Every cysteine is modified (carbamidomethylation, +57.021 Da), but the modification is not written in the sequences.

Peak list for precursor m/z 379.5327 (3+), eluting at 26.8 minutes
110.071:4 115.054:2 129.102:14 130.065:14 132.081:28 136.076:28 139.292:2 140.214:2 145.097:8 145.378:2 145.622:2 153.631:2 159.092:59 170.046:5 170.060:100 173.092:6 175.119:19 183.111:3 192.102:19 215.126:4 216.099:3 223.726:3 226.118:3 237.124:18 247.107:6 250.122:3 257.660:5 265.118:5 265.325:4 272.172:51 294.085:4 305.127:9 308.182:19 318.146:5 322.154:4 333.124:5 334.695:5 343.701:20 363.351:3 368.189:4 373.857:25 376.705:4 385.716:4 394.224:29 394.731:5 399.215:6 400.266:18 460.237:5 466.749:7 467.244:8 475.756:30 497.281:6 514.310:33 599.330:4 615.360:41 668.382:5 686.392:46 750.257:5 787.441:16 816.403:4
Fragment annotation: 175.119 -> y1 | 272.172 -> y2 | 400.266 -> y3 | 514.310 -> y4 | 257.660 -> y4²⁺ | 615.360 -> y5 | 308.182 -> y5²⁺ | 686.392 -> y6 | 343.701 -> y6²⁺ | 787.441 -> y7 | 394.224 -> y7²⁺ | 475.756 -> y8²⁺ | 497.281 -> y4-NH3 | 668.382 -> y6-H2O | 334.695 -> y6-H2O²⁺ | 466.749 -> y8-H2O²⁺ | 467.244 -> y8-NH3²⁺ | 322.154 -> a2 | 373.857 -> prec-NH3³⁺ | 145.097 -> int(TA-CO) | 173.092 -> int(TA) | 216.099 -> int(TN) | 237.124 -> int(YT-CO) | 247.107 -> int(YT-H2O) | 265.118 -> int(YT) | 136.076 -> imm Y | 159.092 -> imm W
Top candidate: WYTATNKPR, probability 99%
Formula: C52H77N15O14 | Calculated mass: 1135.5774 Da | Precursor mass error: -1.0 ppm | Matched intensity: 64% | Cleavages seen: 8 of 8 | Organism: Homo sapiens | Neutral mass: 1135.576 Da | Order not shown by the fragments: none

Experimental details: Taxonomy: Homo sapiens. Peptides were fragmented with HCD.